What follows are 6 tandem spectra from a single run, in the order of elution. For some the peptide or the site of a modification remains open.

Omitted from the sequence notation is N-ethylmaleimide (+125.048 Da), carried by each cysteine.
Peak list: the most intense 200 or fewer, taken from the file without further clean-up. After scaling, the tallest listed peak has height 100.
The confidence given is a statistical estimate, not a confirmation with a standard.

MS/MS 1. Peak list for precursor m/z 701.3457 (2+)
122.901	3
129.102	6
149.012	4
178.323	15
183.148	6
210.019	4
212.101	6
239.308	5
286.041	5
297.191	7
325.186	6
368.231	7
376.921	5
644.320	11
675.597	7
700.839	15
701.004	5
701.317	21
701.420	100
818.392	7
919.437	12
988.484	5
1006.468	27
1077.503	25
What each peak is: 919.437 is y8, 1006.468 is y9 +S, 1077.503 is y10 +A, 644.320 is y12²⁺ +PI, 212.101 is b3 +GGP, 325.186 is b4 +I, 818.392 is b9, 297.191 is a4
Top hit: GGPIASTSFNHTGR
Probability: 90%
Formula: C59H92N20O20 | Theoretical neutral mass: 1400.6797 Da

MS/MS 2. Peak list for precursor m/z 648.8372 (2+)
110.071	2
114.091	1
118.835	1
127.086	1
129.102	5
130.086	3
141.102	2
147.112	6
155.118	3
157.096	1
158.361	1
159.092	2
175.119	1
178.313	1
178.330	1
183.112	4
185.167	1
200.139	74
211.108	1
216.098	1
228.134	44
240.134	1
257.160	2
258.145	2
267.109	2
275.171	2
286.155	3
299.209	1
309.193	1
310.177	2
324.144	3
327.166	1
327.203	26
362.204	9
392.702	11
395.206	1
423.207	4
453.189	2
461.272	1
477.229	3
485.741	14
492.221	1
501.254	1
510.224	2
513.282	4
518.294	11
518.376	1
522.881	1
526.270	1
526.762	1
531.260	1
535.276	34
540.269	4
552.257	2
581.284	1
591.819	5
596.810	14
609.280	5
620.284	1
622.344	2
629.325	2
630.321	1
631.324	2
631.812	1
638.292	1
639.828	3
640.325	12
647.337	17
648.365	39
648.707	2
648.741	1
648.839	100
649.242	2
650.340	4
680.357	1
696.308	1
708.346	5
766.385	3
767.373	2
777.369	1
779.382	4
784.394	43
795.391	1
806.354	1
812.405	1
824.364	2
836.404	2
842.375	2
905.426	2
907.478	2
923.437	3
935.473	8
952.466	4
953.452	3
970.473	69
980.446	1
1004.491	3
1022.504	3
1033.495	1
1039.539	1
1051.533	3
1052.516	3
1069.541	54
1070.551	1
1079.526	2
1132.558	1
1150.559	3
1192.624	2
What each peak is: 147.112 is y1 +K, 275.171 is y2 +Q, 362.204 is y3 +S, 461.272 is y4 +V, 518.294 is y5 +G, 784.394 is y7 +HE, 392.702 is y7²⁺, 970.473 is y8 +W, 485.741 is y8²⁺, 1069.541 is y9 +V, 535.276 is y9²⁺, 591.819 is y10²⁺ +I, 228.134 is b2 +NI, 327.203 is b3 +V, 513.282 is b4 +W, 779.382 is b6 +HE, 836.404 is b7 +G, 935.473 is b8 +V, 1022.504 is b9 +S, 1150.559 is b10 +Q, 129.102 is y1-H2O, 130.086 is y1-NH3, 257.160 is y2-H2O, 258.145 is y2-NH3, 629.325 is y6-H2O, 766.385 is y7-H2O, 767.373 is y7-NH3, 952.466 is y8-H2O, 953.452 is y8-NH3, 477.229 is y8-NH3²⁺, 1051.533 is y9-H2O, 1052.516 is y9-NH3, 526.270 is y9-H2O²⁺, 526.762 is y9-NH3²⁺, 211.108 is b2-NH3, 309.193 is b3-H2O, 310.177 is b3-NH3, 1004.491 is b9-H2O, 1132.558 is b10-H2O, 200.139 is a2, 299.209 is a3, 907.478 is a8, 639.828 is precursor-H2O²⁺, 640.325 is precursor-NH3²⁺, 648.839 is precursor²⁺, 157.096 is internal GV, 216.098 is internal SQ, 267.109 is internal HE, 286.155 is internal VW, 324.144 is internal WH, 453.189 is internal WHE, 552.257 is internal VWHE, 110.071 is imm(H), 159.092 is imm(W), 1070.551 is y9 isotope
Top hit: NIVWHEGVSQK
Probability: 99%
Formula: C58H89N17O17 | Theoretical neutral mass: 1295.6622 Da

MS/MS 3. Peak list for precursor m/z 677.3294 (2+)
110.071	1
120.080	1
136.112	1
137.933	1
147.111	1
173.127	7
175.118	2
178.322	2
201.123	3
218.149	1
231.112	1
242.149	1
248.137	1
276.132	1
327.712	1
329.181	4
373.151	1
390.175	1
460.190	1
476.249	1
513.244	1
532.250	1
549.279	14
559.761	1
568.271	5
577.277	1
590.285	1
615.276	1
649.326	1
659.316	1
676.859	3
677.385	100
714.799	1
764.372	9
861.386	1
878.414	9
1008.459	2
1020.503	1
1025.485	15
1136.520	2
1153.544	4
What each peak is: 175.118 is y1 +R, 549.279 is y4 +PNY, 764.372 is y6 +SQ, 878.414 is y7 +N, 1025.485 is y8 +F, 513.244 is y8²⁺, 1153.544 is y9 +Q, 577.277 is y9²⁺, 201.123 is b2 +SL, 329.181 is b3 +Q, 476.249 is b4 +F, 590.285 is b5 +N, 532.250 is y4-NH3, 861.386 is y7-NH3, 1008.459 is y8-NH3, 1136.520 is y9-NH3, 568.271 is y9-H2O²⁺, 659.316 is b6-H2O, 173.127 is a2, 242.149 is internal LQ, 248.137 is internal QF-CO, 276.132 is internal QF, 390.175 is internal QFN, 120.080 is imm(F)
Top hit: SLQFNSQPNYR
Probability: 99%
Formula: C59H88N18O19 | Theoretical neutral mass: 1352.6473 Da | Protein match: Ketol-acid reductoisomerase, mitochondrial (FGENESH: predicted gene_1.723, A0A0K3C8D1)

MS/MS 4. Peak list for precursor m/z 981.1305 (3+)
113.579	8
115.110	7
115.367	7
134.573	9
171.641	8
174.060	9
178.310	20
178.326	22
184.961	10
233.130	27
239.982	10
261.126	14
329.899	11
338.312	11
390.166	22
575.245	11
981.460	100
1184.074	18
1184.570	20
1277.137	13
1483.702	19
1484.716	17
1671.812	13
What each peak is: 1483.702 is y14, 1671.812 is y16 +ST, 1184.074 is y24²⁺, 261.126 is b2 +M[+15.9949]I, 390.166 is b3 +E, 575.245 is b5 +AN, 233.130 is a2, 1184.570 is y24²⁺ isotope, 1484.716 is y14 isotope
Top hit: M[+15.9949]IEANPALANASASTPAQSTSSDLSPEHK
Probability: 60%
Other contenders: none of these (40%)

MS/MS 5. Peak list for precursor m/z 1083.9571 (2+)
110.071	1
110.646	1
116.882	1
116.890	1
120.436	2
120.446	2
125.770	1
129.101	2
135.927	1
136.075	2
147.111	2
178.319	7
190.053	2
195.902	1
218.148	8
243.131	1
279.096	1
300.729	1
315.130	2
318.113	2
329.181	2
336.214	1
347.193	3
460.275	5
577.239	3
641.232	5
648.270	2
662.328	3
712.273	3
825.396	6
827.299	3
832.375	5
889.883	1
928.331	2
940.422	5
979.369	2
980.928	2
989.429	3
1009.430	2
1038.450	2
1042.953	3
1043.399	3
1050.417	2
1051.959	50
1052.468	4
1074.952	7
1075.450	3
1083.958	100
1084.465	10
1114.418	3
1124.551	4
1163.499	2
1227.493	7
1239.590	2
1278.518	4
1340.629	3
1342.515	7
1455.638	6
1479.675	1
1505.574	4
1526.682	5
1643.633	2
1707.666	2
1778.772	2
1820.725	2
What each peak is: 147.111 is y1 +K, 218.148 is y2 +A, 347.193 is y3 +E, 460.275 is y4 +L, 662.328 is y6 +SD, 825.396 is y7 +Y, 940.422 is y8 +D, 1124.551 is y10 +AI, 1239.590 is y11 +D, 1340.629 is y12 +T, 1455.638 is y13 +D, 1526.682 is y14 +A, 832.375 is y15²⁺ +H, 1778.772 is y16 +D, 889.883 is y16²⁺, 989.429 is y18²⁺ +QA, 190.053 is b1 +[+42.0106]-M[+15.9949], 318.113 is b2 +Q, 641.232 is b5 +ADH, 712.273 is b6 +A, 827.299 is b7 +D, 928.331 is b8 +T, 1114.418 is b10 +DA, 1227.493 is b11 +I, 1342.515 is b12 +D, 1505.574 is b13 +Y, 1707.666 is b15 +SD, 1820.725 is b16 +L, 129.101 is y1-H2O, 329.181 is y3-H2O, 980.928 is y18-NH3²⁺, 577.239 is b5-CH4SO, 648.270 is b6-CH4SO, 979.369 is b9-CH4SO, 1163.499 is b11-CH4SO, 1278.518 is b12-CH4SO, 1643.633 is b15-CH4SO, 1051.959 is precursor-CH4SO²⁺, 1074.952 is precursor-H2O²⁺, 1083.958 is precursor²⁺, 243.131 is internal LE, 279.096 is internal DY, 315.130 is internal QAD, 110.071 is imm(H), 136.075 is imm(Y), 1052.468 is precursor-CH4SO²⁺ isotope, 1075.450 is precursor-H2O²⁺ isotope, 1084.465 is precursor²⁺ isotope
Top hit: [+42.0106]-M[+15.9949]QADHADTDAIDYSDLEAK
Probability: 99%
Formula: C89H135N23O38S | Theoretical neutral mass: 2165.9059 Da | Protein match: Eukaryotic translation initiation factor 3 subunit B (PRT1, A0A0K3CEB3)

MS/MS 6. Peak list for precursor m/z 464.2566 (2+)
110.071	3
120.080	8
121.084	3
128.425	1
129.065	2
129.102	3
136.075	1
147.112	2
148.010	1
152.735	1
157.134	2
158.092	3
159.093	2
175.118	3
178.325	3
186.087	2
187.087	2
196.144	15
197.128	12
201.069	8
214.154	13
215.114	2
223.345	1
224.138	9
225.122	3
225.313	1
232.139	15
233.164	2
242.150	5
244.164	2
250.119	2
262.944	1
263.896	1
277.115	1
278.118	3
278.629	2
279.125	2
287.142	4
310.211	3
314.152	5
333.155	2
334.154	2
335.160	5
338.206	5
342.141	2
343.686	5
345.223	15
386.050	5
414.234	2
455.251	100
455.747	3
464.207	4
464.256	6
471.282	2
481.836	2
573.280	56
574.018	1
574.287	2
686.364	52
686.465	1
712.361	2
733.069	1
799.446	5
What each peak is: 175.118 is y1 +R, 232.139 is y2 +G, 345.223 is y3 +L, 573.280 is y4 +C, 287.142 is y4²⁺, 686.364 is y5 +I, 343.686 is y5²⁺, 799.446 is y6 +L, 242.150 is b2 +QL, 158.092 is y1-NH3, 215.114 is y2-NH3, 278.629 is y4-NH3²⁺, 224.138 is b2-H2O, 225.122 is b2-NH3, 338.206 is b3-NH3, 214.154 is a2, 455.251 is precursor-H2O²⁺, 455.747 is precursor-NH3²⁺, 464.256 is precursor²⁺, 574.287 is y4 isotope
Top hit: QLICLGR
Probability: 95%
Formula: C40H70N12O11S | Theoretical neutral mass: 926.5008 Da

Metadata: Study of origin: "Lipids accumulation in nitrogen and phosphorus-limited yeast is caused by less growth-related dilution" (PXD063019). The study covers Yarrowia lipolytica and Rhodotorula toruloides. The study tests whether lipid accumulation in nitrogen- or phosphorus-limited oleaginous yeasts comes from higher lipid biosynthetic flux or from less dilution by growth, using 13C-glucose tracing and quantitative proteomics in Rhodotorula toruloides and Yarrowia lipolytica. These runs are label-free, absolute-quantification proteomics of R. toruloides lysate spiked with the UPS2 standard and fractionated by reverse-phase HPLC. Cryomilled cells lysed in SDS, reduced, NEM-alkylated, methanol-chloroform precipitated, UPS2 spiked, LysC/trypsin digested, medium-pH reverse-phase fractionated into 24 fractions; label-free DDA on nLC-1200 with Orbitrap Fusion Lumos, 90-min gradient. Sample details: strain: IFO0880; material: cells; method: label-free data-dependent acquisition, Orbitrap Fusion Lumos. Proteins were subjected to digestion with trypsin. The technique used to fragment the peptides was HCD.